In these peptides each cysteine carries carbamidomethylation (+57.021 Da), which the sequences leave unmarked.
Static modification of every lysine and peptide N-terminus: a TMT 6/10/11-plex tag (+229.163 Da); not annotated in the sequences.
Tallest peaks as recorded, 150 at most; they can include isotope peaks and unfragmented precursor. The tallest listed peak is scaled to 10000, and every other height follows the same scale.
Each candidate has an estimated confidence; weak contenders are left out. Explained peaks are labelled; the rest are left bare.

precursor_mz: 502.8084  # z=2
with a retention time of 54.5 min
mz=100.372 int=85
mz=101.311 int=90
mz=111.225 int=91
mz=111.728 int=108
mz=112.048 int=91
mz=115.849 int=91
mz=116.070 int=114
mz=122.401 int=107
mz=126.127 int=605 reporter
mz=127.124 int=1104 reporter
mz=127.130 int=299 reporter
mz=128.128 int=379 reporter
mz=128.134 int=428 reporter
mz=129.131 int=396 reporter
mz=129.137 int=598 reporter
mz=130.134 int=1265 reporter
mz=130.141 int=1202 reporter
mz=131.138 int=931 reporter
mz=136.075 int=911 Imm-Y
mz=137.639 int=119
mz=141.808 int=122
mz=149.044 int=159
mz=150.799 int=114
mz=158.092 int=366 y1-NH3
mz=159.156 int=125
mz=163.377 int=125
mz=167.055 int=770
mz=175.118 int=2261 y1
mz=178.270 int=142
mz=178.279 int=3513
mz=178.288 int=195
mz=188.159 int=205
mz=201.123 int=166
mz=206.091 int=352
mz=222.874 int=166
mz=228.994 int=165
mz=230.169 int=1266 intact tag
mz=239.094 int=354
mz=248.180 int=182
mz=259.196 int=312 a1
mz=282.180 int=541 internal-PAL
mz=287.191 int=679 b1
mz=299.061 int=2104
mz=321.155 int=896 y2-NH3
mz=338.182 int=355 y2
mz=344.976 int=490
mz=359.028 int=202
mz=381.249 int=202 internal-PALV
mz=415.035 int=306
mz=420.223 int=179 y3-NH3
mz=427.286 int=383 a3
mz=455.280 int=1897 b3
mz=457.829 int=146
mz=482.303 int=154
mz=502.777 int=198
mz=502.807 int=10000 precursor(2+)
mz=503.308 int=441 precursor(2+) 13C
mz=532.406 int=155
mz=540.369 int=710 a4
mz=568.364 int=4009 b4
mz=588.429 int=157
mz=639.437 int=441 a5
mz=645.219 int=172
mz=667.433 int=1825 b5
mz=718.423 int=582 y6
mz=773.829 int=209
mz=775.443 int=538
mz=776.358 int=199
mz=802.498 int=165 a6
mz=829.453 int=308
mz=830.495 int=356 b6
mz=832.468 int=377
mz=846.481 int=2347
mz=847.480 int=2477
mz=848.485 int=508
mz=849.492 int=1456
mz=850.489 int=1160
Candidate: GPALVYR
Assignment confidence: highly likely, 95%
Modified residues: only the fixed ones
Chemical formula: C44[13C]4H78N11[15N]O11
Precursor mass error: +0.5 ppm
Matched intensity: 63%
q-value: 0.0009
From protein: Alpha-2-HS-glycoprotein (AHSG, A0A8C0P2U0)
Observed mass: 1003.602 Da
Cleavage: one end was not made by the enzyme
Order not fixed by the main ion series: P2-A3

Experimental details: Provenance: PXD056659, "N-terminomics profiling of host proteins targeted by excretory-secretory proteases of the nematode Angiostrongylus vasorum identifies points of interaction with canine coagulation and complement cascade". The study's record names Canis lupus familiaris and Angiostrongylus vasorum. The sample: material: plasma (citrate); health: healthy; tmt channels: Angiostrongylus vasorum ESP-treated and PBS control, 5 dogs each; extract: post-polymer N-terminal peptides (TAILS). The protease here was trypsin. The mass spectrometer used was Orbitrap Fusion Lumos, with HCD as the fragmentation method.